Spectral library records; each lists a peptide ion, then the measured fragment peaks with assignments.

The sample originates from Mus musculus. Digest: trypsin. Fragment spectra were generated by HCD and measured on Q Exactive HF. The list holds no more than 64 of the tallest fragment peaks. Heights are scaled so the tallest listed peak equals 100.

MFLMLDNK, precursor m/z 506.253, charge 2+
104.053 : 2 <M immonium>
120.081 : 33 <F immonium>
129.103 : 1 <y1-18>
132.102 : 7
141.102 : 1
147.113 : 1 <y1>
166.086 : 2
183.113 : 3
187.108 : 11
200.139 : 18
201.123 : 2
206.100 : 2
211.107 : 5
212.091 : 22
212.114 : 1
216.224 : 1
216.244 : 2
216.263 : 4
216.282 : 3
216.301 : 2
216.323 : 1
216.577 : 1
216.597 : 7
216.629 : 4
216.651 : 1
217.135 : 1
228.134 : 19
229.118 : 72
233.165 : 98
234.123 : 2
245.093 : 3
245.130 : 1
246.145 : 100
251.121 : 5 <a2>
261.159 : 68 <y2>
262.118 : 39
263.103 : 2
279.115 : 2 <b2>
301.340 : 3
304.203 : 1
330.181 : 8
347.210 : 2
348.192 : 1
358.177 : 1 <y3-18>
375.148 : 1
375.202 : 25
376.186 : 60 <y3>
393.213 : 20
403.195 : 3
461.274 : 3
488.287 : 1
489.266 : 2 <y4>
620.305 : 2 <y5>
733.393 : 2 <y6>
880.455 : 1 <y7>
Probability correct: 99%

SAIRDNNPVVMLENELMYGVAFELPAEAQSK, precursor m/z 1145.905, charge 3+
136.075 : 3 <Y immonium>
169.134 : 5 <internal PV-28>
197.128 : 5 <internal PV>
234.145 : 10 <y2>
243.133 : 4 <internal LE>
244.092 : 8 <internal EN>
245.132 : 4 <internal ML>
296.197 : 5 <internal PVV>
298.140 : 6 <internal PAE>
301.330 : 5
320.159 : 3 <internal YGV>
344.194 : 5 <y3-18>
345.174 : 3 <y3-17>
348.155 : 3 <internal AFE>
357.177 : 11 <y7-17^2>
362.203 : 8 <y3>
369.176 : 5 <internal PAEA>
373.135 : 5 <internal ENE>
374.175 : 4 <internal MLE>
433.240 : 21 <y4>
468.208 : 3
484.251 : 5 <b9^2>
486.220 : 8 <internal LENE>
488.216 : 5 <internal MLEN>
497.236 : 8 <internal PAEAQ>
533.785 : 10 <b10^2>
562.283 : 9 <y5>
584.267 : 4 <internal PAEAQS>
599.313 : 9
599.807 : 5
617.254 : 11
655.848 : 6 <b12^2>
657.332 : 3 <b6>
712.358 : 6 <y7-18>
713.342 : 5 <y7-17>
716.327 : 3
720.369 : 4 <b13^2>
730.371 : 100 <y7>
771.373 : 20 <b7>
829.408 : 4
833.402 : 5 <b15-17^2>
841.911 : 35 <b15^2>
843.454 : 33 <y8>
844.468 : 13
889.942 : 5 <b16-17^2>
898.450 : 7 <b16^2>
912.447 : 5
939.497 : 3 <a9>
954.485 : 3 <y9-18>
955.476 : 4 <y9-17>
964.476 : 4
967.494 : 18 <b9>
972.498 : 23 <y9>
1038.562 : 6 <a10>
1066.562 : 39 <b10>
1119.567 : 35 <y10>
1190.604 : 40 <y11>
1197.604 : 16 <b11>
1289.673 : 9 <y12>
1310.687 : 10 <b12>
1346.695 : 24 <y13>
1439.734 : 7 <b13>
1509.760 : 11 <y14>
1640.798 : 4 <y15>
Probability correct: 99%